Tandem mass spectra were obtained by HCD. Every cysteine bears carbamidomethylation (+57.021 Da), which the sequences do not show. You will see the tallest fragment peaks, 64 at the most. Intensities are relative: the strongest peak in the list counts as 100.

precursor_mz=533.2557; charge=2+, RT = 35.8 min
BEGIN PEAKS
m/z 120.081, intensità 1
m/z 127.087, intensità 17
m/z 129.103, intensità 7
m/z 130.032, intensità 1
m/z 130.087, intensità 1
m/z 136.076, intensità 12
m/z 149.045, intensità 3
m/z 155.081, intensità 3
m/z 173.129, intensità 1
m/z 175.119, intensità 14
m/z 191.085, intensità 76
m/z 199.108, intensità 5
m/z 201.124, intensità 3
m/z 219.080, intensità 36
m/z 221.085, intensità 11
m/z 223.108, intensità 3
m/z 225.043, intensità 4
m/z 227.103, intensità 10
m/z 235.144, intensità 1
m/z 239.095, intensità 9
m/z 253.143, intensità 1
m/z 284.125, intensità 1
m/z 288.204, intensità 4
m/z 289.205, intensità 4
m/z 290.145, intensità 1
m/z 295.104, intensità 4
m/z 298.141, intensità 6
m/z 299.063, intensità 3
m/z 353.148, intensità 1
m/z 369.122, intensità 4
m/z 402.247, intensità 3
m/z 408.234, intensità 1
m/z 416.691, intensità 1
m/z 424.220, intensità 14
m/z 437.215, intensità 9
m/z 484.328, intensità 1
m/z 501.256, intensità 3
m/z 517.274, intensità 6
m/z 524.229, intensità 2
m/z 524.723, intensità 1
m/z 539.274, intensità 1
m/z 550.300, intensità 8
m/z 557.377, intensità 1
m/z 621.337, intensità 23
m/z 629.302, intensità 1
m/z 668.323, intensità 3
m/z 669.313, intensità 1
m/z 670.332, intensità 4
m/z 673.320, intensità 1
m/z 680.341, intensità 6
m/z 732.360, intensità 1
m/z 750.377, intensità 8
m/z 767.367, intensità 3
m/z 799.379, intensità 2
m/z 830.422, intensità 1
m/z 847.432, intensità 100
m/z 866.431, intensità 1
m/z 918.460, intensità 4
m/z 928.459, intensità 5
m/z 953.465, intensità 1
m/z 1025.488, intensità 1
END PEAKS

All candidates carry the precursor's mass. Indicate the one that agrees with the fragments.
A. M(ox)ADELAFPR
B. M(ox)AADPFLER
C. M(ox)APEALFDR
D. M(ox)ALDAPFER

Answer: C
b and y ions that find a matching peak: 5 for A, 5 for B, 10 for C and 5 for D.

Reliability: near certain
Fragment ions: [(175.12, "y1"), (290.15, "y2"), (437.22, "y3"), (550.30, "y4"), (621.34, "y5"), (750.38, "y6"), (847.43, "y7"), (424.22, "y7^2"), (219.08, "b2"), (629.30, "b6"), (155.08, "b2-64"), (191.09, "a2"), (501.26, "precursor-64^2"), (199.11, "int PE-28"), (227.10, "int PE"), (298.14, "int APE"), (673.32, "int PEALFD"), (120.08, "imm(F)")]